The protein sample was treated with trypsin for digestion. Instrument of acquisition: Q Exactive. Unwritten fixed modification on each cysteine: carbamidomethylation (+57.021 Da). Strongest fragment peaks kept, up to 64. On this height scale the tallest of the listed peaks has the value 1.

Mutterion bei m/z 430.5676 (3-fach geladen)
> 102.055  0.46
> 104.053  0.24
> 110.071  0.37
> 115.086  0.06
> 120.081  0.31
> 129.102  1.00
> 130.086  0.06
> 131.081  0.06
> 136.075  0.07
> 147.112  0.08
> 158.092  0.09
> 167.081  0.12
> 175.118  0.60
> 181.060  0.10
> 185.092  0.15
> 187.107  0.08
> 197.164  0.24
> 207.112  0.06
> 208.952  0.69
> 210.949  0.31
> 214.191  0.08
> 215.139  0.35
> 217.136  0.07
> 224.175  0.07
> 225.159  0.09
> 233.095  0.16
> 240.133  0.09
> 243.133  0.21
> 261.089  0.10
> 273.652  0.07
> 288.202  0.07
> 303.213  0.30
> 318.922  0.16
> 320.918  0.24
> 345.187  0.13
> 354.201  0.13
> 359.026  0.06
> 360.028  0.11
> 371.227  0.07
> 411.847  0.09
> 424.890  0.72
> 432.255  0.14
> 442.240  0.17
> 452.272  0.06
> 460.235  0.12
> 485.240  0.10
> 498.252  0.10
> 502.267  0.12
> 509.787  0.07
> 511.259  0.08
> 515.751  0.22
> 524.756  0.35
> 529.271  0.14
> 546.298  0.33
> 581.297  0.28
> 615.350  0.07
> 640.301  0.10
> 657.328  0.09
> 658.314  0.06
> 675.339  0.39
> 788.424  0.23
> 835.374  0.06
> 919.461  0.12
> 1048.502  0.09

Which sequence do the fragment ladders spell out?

Given a precursor m/z of 430.5676 and a charge of 3+, the neutral mass equals 1288.681 Da.

From a start of water plus a proton (19.018), the y ions read from the C-terminal end:
y1 175.118: +156.100 = R
y2 303.213: +128.095 = K
y3 432.255: +129.042 = E
y4 546.298: +114.043 = N
y5 675.339: +129.041 = E
y6 788.424: +113.085 = L/I
y7 919.461: +131.037 = M
y8 1048.502: +129.041 = E
The gap from the last y ion to the whole peptide (MH+) is 241.19, which corresponds to maybe K + L/I; order not shown

b ions read from the N-terminal end; the starting point is a proton (1.007):
b ion 371.227: +370.220 = residues not identified by this step
b ion 502.267: +131.040 = M
b ion 615.350: +113.083 = L/I

Together the steps give <241.19>EMLENEKR, with each open stretch written as its mass. I and L are not distinguished.

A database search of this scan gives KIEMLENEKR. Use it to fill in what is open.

241.19 = KI (calculated 241.179)
The whole peptide comes to 1288.681 Da, against 1288.681 measured.

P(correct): 99%
Marked peaks:
m/z 175.118: y1
m/z 303.213: y2
m/z 432.255: y3
m/z 546.298: y4
m/z 273.652: y4^2
m/z 675.339: y5
m/z 788.424: y6
m/z 919.461: y7
m/z 460.235: y7^2
m/z 1048.502: y8
m/z 524.756: y8^2
m/z 581.297: y9^2
m/z 371.227: b3
m/z 502.267: b4
m/z 615.350: b5
m/z 158.092: y1-NH3
m/z 529.271: y4-NH3
m/z 657.328: y5-H2O
m/z 658.314: y5-NH3
m/z 515.751: y8-H2O^2
m/z 224.175: b2-H2O
m/z 225.159: b2-NH3
m/z 354.201: b3-NH3
m/z 485.240: b4-NH3
m/z 214.191: a2
m/z 424.890: prec-NH3^3
m/z 215.139: int IE-CO
m/z 233.095: int EM-CO
m/z 243.133: int IE
m/z 261.089: int EM
m/z 102.055: E immonium
m/z 104.053: M immonium